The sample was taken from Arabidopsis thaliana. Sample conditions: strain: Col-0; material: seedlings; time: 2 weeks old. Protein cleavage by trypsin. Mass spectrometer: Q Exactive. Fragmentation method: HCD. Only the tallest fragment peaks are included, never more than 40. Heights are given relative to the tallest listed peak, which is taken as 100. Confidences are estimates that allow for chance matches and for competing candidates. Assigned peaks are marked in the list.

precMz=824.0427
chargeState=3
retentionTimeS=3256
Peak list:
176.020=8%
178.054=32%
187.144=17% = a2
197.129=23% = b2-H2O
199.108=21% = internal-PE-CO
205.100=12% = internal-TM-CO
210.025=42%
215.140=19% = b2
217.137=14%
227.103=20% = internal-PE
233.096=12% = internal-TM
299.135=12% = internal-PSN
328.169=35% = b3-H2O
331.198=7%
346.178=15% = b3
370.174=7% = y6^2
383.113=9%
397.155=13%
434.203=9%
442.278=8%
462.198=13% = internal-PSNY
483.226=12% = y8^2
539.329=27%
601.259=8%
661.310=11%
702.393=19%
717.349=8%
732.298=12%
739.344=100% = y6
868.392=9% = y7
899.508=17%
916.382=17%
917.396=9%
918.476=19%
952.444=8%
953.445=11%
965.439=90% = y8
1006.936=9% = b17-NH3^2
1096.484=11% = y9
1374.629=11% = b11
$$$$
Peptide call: ITMIWEKQNDDMPEPSNYMK (confidence 90%)
Chemical formula: C107H164N26O35S3 | Matched intensity: 59% | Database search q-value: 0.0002 | Protein: MLP-like protein 328 (MLP328, Q9ZVF3) | Protein's organism: Arabidopsis thaliana | Precursor neutral mass: 2469.106 Da | Order not shown by the fragments: I1-T2, I4-D11, P15-K20